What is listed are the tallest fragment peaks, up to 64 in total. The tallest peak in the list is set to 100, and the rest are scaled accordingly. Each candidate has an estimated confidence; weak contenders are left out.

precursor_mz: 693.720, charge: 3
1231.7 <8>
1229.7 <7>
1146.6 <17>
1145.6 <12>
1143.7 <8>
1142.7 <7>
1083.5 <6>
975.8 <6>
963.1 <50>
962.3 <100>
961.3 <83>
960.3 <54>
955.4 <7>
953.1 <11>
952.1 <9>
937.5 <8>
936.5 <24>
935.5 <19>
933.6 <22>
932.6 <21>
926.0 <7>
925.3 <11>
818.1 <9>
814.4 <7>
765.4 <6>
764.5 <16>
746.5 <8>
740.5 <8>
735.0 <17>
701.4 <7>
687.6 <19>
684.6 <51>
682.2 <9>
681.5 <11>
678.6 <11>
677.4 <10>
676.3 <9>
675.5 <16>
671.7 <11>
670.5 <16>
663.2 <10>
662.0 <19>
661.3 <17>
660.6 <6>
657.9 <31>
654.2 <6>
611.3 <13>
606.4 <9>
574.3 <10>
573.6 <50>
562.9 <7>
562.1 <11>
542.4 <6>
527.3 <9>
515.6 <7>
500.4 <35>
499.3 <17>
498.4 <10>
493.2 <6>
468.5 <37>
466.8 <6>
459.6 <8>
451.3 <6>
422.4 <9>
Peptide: [+304.2071]-K[+304.2071]C[+57.0215]VGASQEC[+57.0215]K[+304.2071], high, 90%
Mods: a TMTpro tag on the N-terminus, a TMTpro tag on K1, carbamidomethylation on C2, carbamidomethylation on C9 and a TMTpro tag on K10
Elemental formula: C69[13C]21H154N18[15N]6O26S2
Calculated monoisotopic mass: 2078.1434 Da
Matched intensity: 11%
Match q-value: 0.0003
Neutral mass: 2078.138 Da
Stretches of unproven order: K1-V3
Peak assignments:
y1: 451.3
y2: 611.3
y3: 740.5
y5: 955.4
y7: 1083.5
y7 2+: 542.4
b4 2+: 527.3
b6 2+: 606.4
b7 2+: 670.5
b8 2+: 735.0
b7-H2O 2+: 661.3

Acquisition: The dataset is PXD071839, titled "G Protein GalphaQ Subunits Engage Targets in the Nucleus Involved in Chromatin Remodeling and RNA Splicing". Species sampled: Homo sapiens. The sample: strain: HEK293A; material: cells; extract: streptavidin pulldown of biotinylated proteins; multiplexed conditions: Galphaq(Q209L)-TurboID, Galphaq(wild type)-TurboID, TurboID-CaaX control. Cleaved with trypsin. Fragmentation by CID; spectra measured on Orbitrap Fusion. Expect fragment mass errors of up to 0.5 m/z.